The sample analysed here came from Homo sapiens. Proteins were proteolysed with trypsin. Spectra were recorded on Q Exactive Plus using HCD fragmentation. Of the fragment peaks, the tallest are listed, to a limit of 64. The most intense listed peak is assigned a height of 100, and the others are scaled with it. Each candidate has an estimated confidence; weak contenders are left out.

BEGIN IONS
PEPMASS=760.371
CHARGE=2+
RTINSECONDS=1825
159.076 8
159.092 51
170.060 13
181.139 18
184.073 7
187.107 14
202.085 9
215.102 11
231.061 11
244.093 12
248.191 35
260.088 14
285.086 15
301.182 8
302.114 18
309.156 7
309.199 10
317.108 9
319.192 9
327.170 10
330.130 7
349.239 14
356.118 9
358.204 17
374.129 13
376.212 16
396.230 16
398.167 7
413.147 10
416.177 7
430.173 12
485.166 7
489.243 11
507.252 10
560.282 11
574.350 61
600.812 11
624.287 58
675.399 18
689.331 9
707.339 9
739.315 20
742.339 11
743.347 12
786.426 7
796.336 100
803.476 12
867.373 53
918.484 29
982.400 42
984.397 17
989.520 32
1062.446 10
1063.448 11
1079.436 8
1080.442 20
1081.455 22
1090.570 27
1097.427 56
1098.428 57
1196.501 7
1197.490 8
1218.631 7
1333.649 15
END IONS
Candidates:
#1 WDQTADQTPGATPK[Label:2H(4)] (very high)
Chemical formula: C65H94[2H]4N18O24
Theoretical neutral mass: 1518.7252 Da
Source protein: Splicing factor 3B subunit 1 (SF3B1, O75533)
Residues: 200-213
Measured neutral mass: 1518.727 Da
Residues the ladder does not order: D6-Q7, P9-A11, P13-K14
Peak assignments:
248.19,y2
349.24,y3
574.35,y6
675.40,y7
918.48,y9
989.52,y10
1090.57,y11
1218.63,y12
1333.65,y13
302.11,b2
430.17,b3
786.43,y8-NH3
600.81,y12-H2O^2
413.15,b3-NH3
416.18,int DQTA
159.09,immonium W